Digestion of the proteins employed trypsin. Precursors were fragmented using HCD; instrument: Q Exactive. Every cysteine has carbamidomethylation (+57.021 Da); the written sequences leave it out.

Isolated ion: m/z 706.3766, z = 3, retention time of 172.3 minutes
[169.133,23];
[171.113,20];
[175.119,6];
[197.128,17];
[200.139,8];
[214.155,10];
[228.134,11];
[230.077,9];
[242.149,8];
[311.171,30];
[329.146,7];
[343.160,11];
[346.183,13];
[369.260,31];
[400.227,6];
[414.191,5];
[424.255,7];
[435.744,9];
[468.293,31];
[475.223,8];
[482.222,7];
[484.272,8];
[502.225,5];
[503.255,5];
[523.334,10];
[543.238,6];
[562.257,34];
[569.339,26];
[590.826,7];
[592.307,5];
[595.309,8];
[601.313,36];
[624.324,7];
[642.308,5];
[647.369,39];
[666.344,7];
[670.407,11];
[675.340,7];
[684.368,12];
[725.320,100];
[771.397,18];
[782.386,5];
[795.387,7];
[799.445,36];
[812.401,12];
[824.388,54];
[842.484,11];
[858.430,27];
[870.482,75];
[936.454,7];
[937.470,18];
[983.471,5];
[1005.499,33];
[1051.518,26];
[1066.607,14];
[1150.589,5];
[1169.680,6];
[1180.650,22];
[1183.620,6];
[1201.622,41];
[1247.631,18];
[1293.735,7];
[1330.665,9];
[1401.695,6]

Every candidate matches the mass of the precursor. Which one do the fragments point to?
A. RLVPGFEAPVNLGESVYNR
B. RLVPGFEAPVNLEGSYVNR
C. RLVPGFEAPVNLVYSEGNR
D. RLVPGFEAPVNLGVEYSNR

C

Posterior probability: 0.99
Marked peaks: {"169.133": "int VP-CO", "175.119": "y1", "197.128": "int VP", "200.139": "int NL-CO", "228.134": "int NL", "311.171": "int PVN", "346.183": "y3", "369.260": "b3", "400.227": "b7^2", "424.255": "int PVNL", "435.744": "b8^2", "475.223": "y4", "484.272": "b9^2", "523.334": "b5", "562.257": "y5", "590.826": "b11^2", "624.324": "y11^2", "647.369": "b12^2", "670.407": "b6", "725.320": "y6", "799.445": "b7", "824.388": "y7", "842.484": "a8", "870.482": "b8", "937.470": "y8", "1051.518": "y9", "1066.607": "b10", "1150.589": "y10", "1180.650": "b11", "1247.631": "y11", "1293.735": "b12"}